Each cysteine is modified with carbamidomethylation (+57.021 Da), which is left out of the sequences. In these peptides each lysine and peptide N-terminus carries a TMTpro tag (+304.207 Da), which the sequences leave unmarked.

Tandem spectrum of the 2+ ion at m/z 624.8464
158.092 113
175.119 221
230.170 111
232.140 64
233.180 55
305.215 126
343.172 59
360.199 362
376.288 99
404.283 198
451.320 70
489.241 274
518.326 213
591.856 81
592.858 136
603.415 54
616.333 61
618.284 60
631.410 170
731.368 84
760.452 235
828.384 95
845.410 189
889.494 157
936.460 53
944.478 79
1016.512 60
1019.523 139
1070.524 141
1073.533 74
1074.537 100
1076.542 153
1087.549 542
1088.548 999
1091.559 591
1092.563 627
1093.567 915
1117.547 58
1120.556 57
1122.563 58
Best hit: VNLEEQGR
Estimated confidence: 99%
Theoretical neutral mass: 1247.6795 Da | Backbone bonds with an ion: 7 of 7 | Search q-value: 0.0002 | Protein: Histone-lysine N-methyltransferase SETD2 (Setd2, E9Q5F9) | Position in protein: 64-71 | Measured neutral mass: 1247.678 Da | Order not shown by the fragments: none
Interpreted peaks:
y1-NH3 158.092
y1 175.119
y2 232.140
whole tag 305.215
y3-NH3 343.172
y3 360.199
a1 376.288
b1 404.283
y4 489.241
b2 518.326
a3 603.415
precursor-NH3^2 616.333
y5 618.284
b3 631.410
y6 731.368
b4 760.452
y7-NH3 828.384
y7 845.410
b5 889.494

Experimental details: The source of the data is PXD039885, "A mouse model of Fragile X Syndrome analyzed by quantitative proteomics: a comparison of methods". This sample is of Mus musculus origin. The sample: material: cerebellum; tmt mix: wild type and Fmr1 knockout. Protein digestion was performed with trypsin. Acquisition details: instrument Orbitrap Eclipse, fragmentation HCD.